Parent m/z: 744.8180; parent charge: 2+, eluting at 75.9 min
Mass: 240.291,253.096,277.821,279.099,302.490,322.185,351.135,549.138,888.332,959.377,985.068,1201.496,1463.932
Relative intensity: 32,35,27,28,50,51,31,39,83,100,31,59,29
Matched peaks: 322.185 = y2, 888.332 = y7, 959.377 = y8, 1201.496 = y10
Peptide: WTELAGC[Cysteinyl]TADFR
How sure: 0.35
Next best: nothing close

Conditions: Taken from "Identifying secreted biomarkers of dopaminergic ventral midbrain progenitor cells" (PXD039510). Organism: Homo sapiens. Recorded for this sample: method: label-free LC-MS/MS, Q Exactive HF-X. enzyme=trypsin. The fragments were produced by HCD.